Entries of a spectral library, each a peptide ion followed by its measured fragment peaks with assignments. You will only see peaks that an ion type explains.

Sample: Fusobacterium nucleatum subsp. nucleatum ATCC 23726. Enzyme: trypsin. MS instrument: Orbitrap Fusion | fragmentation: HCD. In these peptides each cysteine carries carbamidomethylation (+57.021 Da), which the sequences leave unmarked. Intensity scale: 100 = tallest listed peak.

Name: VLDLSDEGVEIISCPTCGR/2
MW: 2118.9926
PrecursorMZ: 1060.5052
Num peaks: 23
175.119 10 y1
185.165 21 a2
201.124 14 int LS
203.067 7 int SD
213.160 20 b2
229.118 20 int LD
232.139 12 y2
328.188 85 b3
375.146 8 y3-NH3
392.168 7 y3
573.254 20 y5-NH3
590.274 72 y5
750.299 33 y6
811.394 8 b8-H2O
837.338 100 y7
950.421 80 y8
1063.502 49 y9
1192.544 84 y10
1291.594 17 y11
1348.633 52 y12
1477.670 19 y13
1592.700 22 y14
1679.746 20 y15
Probability correct: 99%

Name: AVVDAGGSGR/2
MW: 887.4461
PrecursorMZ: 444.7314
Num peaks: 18
143.118 94 a2
158.094 5 y1-NH3
171.113 60 b2
175.120 8 y1
187.109 8 int VD-CO
215.106 18 int VD
302.149 10 y3-NH3
314.175 3 int VVD
359.169 4 y4-NH3
376.195 10 y4
416.191 6 y5-NH3
433.218 45 y5
487.231 4 y6-NH3
504.255 100 y6
601.267 6 y7-H2O
619.282 87 y7
700.346 4 y8-H2O
718.350 63 y8
Probability correct: 99%